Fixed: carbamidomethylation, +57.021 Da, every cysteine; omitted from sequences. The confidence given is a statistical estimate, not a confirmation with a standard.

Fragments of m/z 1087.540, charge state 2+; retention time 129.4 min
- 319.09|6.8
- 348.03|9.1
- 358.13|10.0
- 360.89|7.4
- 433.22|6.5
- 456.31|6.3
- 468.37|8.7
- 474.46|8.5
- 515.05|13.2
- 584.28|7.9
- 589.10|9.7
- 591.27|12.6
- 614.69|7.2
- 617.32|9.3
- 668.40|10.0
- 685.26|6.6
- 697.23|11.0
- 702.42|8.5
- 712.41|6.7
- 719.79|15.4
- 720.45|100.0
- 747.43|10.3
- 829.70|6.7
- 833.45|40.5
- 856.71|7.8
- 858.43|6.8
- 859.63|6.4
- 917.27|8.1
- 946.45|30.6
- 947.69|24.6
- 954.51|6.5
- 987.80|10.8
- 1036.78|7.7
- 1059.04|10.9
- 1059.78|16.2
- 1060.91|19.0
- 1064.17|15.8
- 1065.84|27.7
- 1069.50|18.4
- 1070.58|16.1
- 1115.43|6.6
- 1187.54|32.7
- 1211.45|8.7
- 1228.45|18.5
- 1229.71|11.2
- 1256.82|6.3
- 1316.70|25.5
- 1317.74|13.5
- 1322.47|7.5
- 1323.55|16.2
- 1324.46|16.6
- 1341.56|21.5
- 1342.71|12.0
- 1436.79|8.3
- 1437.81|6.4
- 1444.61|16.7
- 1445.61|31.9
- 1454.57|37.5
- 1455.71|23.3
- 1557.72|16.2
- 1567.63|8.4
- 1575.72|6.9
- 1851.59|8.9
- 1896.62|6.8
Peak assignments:
y3 360.89
y5 591.27
y6 720.45
y7 833.45
y8 946.45
y10 1187.54
y11 1316.70
y12 1444.61
y13 1557.72
b5 617.32
b7 858.43
b9 1115.43
b10 1228.45
b11 1341.56
b12 1454.57
b3-NH3 358.13
b6-H2O 712.41
b10-NH3 1211.45
b11-H2O 1323.55
b11-NH3 1324.46
b12-H2O 1436.79
a5 589.10
a6 or y6-H2O 702.42
y11+i 1317.74
b11+i 1342.71
b12+i 1455.71
Sequence: MQDEILQEQILIETEGER (confidence 0.99)
Mods: none | Formula: C91H152N24O35S | Backbone bonds with an ion: 10 of 17 | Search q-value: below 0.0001 | Protein match: Putative Lon protease homolog (ycbZ, P75867) | Organism: Escherichia coli

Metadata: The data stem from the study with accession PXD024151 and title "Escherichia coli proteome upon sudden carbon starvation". Derived from Escherichia coli. Sample conditions: material: cells. The protease used was trypsin. Mass spectrometer: LTQ Orbitrap Elite. Fragmentation method: CID. Fragment tolerance: 0.5 m/z.